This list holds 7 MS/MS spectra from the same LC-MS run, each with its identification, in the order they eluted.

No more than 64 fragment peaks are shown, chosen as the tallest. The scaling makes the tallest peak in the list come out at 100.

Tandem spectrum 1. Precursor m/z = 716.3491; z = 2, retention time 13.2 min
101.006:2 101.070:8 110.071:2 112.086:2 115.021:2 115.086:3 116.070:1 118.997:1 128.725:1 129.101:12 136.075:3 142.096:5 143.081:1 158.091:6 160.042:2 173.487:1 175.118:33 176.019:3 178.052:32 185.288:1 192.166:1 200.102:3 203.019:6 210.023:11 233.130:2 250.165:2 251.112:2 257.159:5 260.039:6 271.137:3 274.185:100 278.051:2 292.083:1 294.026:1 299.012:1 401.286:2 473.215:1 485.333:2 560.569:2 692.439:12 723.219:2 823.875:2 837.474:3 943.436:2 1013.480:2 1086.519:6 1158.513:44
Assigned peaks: 175.12 = y1 +R, 274.19 = y2 +V, 143.08 = b2 +AA, 271.14 = b3 +Q, 473.22 = b5 +MA, 1158.51 = b11, 158.09 = y1-NH3, 257.16 = y2-NH3, 115.09 = a2, 200.10 = internal-AQ, 101.07 = imm(Q), 112.09 = imm(R-NH3)
Rank 1: AAQMAEREGVDVR - very likely, 90%

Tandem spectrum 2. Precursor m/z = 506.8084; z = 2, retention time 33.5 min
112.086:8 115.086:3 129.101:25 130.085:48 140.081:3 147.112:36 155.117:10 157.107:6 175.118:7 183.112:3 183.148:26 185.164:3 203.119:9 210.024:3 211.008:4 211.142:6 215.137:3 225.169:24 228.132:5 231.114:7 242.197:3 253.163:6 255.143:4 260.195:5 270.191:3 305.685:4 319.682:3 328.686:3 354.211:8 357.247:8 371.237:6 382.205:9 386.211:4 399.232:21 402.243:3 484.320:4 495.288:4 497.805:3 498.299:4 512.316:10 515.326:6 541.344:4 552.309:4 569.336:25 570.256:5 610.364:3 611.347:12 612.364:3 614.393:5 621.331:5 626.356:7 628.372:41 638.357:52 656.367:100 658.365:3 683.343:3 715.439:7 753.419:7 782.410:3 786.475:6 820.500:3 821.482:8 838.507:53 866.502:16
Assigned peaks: 147.11 = y1 +K, 260.20 = y2 +I, 357.25 = y3 +P, 270.19 = b2 +RI, 399.23 = b3 +E, 512.32 = b4 +L, 569.34 = b5 +G, 656.37 = b6 +S, 328.69 = b6++, 753.42 = b7 +P, 866.50 = b8 +I, 129.10 = y1-H2O, 130.09 = y1-NH3, 253.16 = b2-NH3, 382.21 = b3-NH3, 495.29 = b4-NH3, 552.31 = b5-NH3, 638.36 = b6-H2O, 319.68 = b6-H2O++, 242.20 = a2, 371.24 = a3, 484.32 = a4, 541.34 = a5, 628.37 = a6, 838.51 = a8, 497.81 = precursor-H2O++, 183.15 = internal-PI-CO, 211.14 = internal-PI, 112.09 = imm(R-NH3)
Rank 1: RIELGSPIK - near certain, 99%
Probably co-isolated: GAVATVLVQR/2 at m/z 507.31, with 175.12 = y1, 228.13 = b3, 402.24 = y3, 515.33 = y4, 612.36 = b7, 614.39 = y5, 715.44 = y6, 786.48 = y7

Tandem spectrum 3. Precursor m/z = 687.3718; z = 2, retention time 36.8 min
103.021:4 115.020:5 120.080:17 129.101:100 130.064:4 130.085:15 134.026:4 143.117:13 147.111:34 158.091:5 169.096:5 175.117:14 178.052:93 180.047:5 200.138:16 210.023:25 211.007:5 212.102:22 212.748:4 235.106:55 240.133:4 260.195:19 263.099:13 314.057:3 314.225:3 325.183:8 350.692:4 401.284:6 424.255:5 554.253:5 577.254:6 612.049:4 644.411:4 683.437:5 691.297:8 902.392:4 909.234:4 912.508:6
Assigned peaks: 147.11 = y1 +K, 260.20 = y2 +I, 683.44 = y6, 912.51 = y8 +DN, 263.10 = b2 +DF, 577.25 = b5 +AKD, 691.30 = b6 +N, 902.39 = b8 +PN, 129.10 = y1-H2O, 130.09 = y1-NH3, 235.11 = a2, 325.18 = internal-PNL, 424.26 = internal-PNLV, 120.08 = imm(F)
Rank 1: DFAKDNPNLVIK - near certain, 99%

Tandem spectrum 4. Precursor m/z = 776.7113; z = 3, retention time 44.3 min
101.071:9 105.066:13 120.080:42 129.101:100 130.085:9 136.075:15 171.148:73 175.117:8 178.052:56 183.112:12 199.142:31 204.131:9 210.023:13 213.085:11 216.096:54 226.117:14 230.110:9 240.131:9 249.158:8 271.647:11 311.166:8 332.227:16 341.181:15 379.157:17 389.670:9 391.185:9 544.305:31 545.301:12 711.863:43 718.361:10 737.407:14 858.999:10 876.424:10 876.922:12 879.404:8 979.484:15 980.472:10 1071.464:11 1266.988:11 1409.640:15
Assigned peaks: 204.13 = y2 +GK, 332.23 = y3 +K, 544.31 = y5 +PD, 718.36 = y7 +SS, 979.48 = y10 +GGF, 1409.64 = y14, 876.42 = y17++ +LTQ, 199.14 = b2 +VV, 129.10 = y1-H2O, 130.09 = y1-NH3, 171.15 = a2, 341.18 = internal-PDK, 379.16 = internal-SQY, 101.07 = imm(Q), 120.08 = imm(F), 136.08 = imm(Y), 876.92 = y17++ 13C
Rank 1: VVSQYLTQTAEEGGFSSPDKGK - very likely, 90%

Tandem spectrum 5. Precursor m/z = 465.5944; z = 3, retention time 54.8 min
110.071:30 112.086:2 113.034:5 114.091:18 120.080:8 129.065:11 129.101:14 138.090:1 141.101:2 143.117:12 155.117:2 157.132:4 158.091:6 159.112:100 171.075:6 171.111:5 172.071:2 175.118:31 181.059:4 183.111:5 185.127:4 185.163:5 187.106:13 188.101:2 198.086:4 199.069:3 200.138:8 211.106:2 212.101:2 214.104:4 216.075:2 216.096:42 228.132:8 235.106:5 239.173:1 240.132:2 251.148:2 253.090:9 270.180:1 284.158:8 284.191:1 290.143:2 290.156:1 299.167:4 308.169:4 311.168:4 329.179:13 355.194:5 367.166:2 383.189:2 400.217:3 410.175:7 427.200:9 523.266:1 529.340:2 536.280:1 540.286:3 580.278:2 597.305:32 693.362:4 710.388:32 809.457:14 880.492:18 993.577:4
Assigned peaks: 175.12 = y1 +R, 290.14 = y2 +D, 427.20 = y3 +H, 214.10 = y3++, 540.29 = y4 +L, 597.31 = y5 +G, 710.39 = y6 +L, 809.46 = y7 +V, 880.49 = y8 +A, 993.58 = y9 +L, 187.11 = b2 +SV, 158.09 = y1-NH3, 410.18 = y3-NH3, 580.28 = y5-NH3, 693.36 = y6-NH3, 159.11 = a2, 143.12 = internal-AV-CO, 157.13 = internal-LA-CO, 171.11 = internal-AV, 185.13 = internal-LA, 188.10 = internal-TN-CO, 198.09 = internal-TN-H2O, 200.14 = internal-NL-CO, 216.10 = internal-TN, 228.13 = internal-NL, 251.15 = internal-LH, 253.09 = internal-HD, 270.18 = internal-VLG, 299.17 = internal-NLA, 308.17 = internal-GLH, 311.17 = internal-TNL-H2O, 329.18 = internal-TNL, 400.22 = internal-TNLA, 110.07 = imm(H), 112.09 = imm(R-NH3)
Rank 1: SVTNLAVLGLHDR - near certain, 99%

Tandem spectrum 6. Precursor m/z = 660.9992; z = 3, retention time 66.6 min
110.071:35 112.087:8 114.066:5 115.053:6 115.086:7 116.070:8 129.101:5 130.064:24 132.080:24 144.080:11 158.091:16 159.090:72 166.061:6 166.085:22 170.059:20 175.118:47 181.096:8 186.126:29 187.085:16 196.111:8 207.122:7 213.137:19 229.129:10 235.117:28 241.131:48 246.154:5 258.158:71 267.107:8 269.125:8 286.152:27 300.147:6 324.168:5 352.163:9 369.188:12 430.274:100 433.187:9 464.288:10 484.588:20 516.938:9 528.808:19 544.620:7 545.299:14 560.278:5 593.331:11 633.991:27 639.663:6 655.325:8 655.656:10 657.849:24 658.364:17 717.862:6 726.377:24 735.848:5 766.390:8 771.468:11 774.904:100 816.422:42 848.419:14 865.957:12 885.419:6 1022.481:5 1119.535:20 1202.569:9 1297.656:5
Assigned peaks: 175.12 = y1 +R, 246.15 = y2 +A, 430.27 = y4 +AL, 545.30 = y5 +D, 771.47 = y7 +LL, 464.29 = y8++ +R, 528.81 = y9++ +E, 593.33 = y10++ +E, 657.85 = y11++ +E, 726.38 = y12++ +H, 774.90 = y13++ +P, 516.94 = y13+++, 848.42 = y14++ +M(ox), 286.15 = b2 +WV, 433.19 = b3 +M(ox), 158.09 = y1-NH3, 229.13 = y2-NH3, 1297.66 = y11-NH3, 717.86 = y12-NH3++, 766.39 = y13-NH3++, 816.42 = y14-CH4SO++, 369.19 = b3-CH4SO, 258.16 = a2, 639.66 = precursor-CH4SO+++, 655.33 = precursor-NH3+++, 207.12 = internal-PH-CO, 235.12 = internal-PH, 267.11 = internal-HE, 110.07 = imm(H), 112.09 = imm(R-NH3), 159.09 = imm(W), 655.66 = precursor-NH3+++ 13C
Rank 1: WVM(ox)PHEEERLLDALAR - near certain, 99%

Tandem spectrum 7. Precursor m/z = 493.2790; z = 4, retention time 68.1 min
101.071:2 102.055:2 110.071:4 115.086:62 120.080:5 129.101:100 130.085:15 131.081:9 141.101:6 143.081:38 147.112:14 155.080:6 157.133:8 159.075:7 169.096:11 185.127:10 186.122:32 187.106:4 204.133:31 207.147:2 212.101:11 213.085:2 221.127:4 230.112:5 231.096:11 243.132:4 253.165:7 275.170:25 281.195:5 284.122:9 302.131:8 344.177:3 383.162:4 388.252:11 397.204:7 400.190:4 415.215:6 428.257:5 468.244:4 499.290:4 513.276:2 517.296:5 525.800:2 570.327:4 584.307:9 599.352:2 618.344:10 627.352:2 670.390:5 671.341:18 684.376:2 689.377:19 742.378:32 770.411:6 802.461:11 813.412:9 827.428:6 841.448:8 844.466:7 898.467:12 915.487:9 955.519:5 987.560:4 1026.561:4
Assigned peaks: 147.11 = y1 +K, 204.13 = y2 +G, 275.17 = y3 +A, 388.25 = y4 +L, 517.30 = y5 +E, 618.34 = y6 +T, 689.38 = y7 +A, 802.46 = y8 +L, 143.08 = b2 +AA, 129.10 = y1-H2O, 130.09 = y1-NH3, 187.11 = y2-NH3, 115.09 = a2, 186.12 = a3, 131.08 = internal-AS-CO, 157.13 = internal-AL-CO, 159.08 = internal-AS, 185.13 = internal-AL, 212.10 = internal-AAS-H2O, 213.09 = internal-TE-H2O, 230.11 = internal-AAS, 231.10 = internal-TE, 243.13 = internal-EL, 284.12 = internal-ATE-H2O, 302.13 = internal-ATE, 344.18 = internal-TEL, 400.19 = internal-RQD, 415.22 = internal-LATE, 428.26 = internal-SALR, 513.28 = internal-LRQD, 101.07 = imm(Q), 102.06 = imm(E)
Rank 1: AAASALRQDVGKLATELAGK - very likely, 90%

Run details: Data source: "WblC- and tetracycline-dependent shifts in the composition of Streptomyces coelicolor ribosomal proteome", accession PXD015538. The sample analysed here came from Streptomyces coelicolor A3(2). The study tests whether the antibiotic-responsive transcription factor WblC (WhiB7) changes the protein composition of ribosomes during tetracycline stress in Streptomyces coelicolor. 70S ribosome fractions from untreated wild type, tetracycline-treated wild type and tetracycline-treated ΔwblC cells were compared by label-free quantitative proteomics. Experimental condition: strain: A3(2); material: 70S ribosome fraction; genotype: wild type; treatment: untreated. Protease: trypsin. These are HCD spectra acquired on Q Exactive.